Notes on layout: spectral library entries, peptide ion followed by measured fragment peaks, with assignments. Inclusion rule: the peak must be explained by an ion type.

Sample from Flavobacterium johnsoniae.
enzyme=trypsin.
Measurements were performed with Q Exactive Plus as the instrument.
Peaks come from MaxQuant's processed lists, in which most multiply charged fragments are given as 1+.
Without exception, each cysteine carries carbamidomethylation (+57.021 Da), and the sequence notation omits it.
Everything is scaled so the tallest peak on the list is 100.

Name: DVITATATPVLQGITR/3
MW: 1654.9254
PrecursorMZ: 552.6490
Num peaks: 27
145.098 4 internal-TA-CO
169.133 12 internal-PV-CO
173.092 13 internal-TA
175.119 14 y1
187.108 54 a2
187.145 2 internal-IT-CO
197.128 17 internal-PV
215.102 28 b2
215.138 7 internal-IT
256.128 4 internal-TAT-H2O
274.140 2 internal-TAT
310.175 7 b3-H2O
328.189 5 b3
369.214 3 internal-ATPV
411.225 3 b4-H2O
429.237 4 b4
446.272 33 y4
482.259 4 b5-H2O
574.329 54 y5
687.413 54 y6
755.392 5 b8-H2O
762.449 8 y15-NH3++
786.484 10 y7
883.536 100 y8
984.587 6 y9
1055.627 5 y10
1227.718 3 y12
Chance of being right: 0.99

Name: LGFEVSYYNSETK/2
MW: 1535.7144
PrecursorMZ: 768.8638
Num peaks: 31
120.081 87 immonium F
129.102 16 y1-H2O
130.086 7 y1-NH3
136.076 29 immonium Y
143.117 6 a2
147.113 12 y1
171.113 11 b2
177.102 8 internal-GF-CO
201.123 6 internal-EV-CO
202.082 5 internal-NS
205.097 12 internal-GF
229.118 2 internal-EV
248.160 9 y2
249.123 7 internal-FE-CO
277.117 27 internal-FE
318.182 14 b3
334.140 14 internal-GFE
359.193 4 y3-H2O
376.186 5 internal-FEV
419.228 9 a4
433.206 4 internal-GFEV
447.222 20 b4
464.235 10 y4
578.278 14 y5
741.338 26 y6
904.407 28 y7
973.428 4 y8-H2O
991.436 100 y8
1073.501 3 b9
1090.506 49 y9
1219.542 22 y10
Chance of being right: 0.99

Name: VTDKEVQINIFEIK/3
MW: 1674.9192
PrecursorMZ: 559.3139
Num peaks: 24
120.081 17 immonium F
129.102 19 y1-H2O
130.086 9 y1-NH3
147.113 15 y1
173.128 8 a2
201.123 10 b2
260.197 14 y2
389.239 4 y3
390.201 4 internal-IFE
504.245 8 internal-NIFE
536.310 23 y4
555.273 7 b5-H2O
649.392 11 y5
672.358 13 b6
763.436 24 y6
783.397 5 b7-NH3
800.413 24 b7
876.521 8 y7
896.474 14 b8-NH3
913.496 100 b8
1004.579 6 y8
1103.649 6 y9
1232.688 4 y10
1576.857 8 y13
Chance of being right: 0.99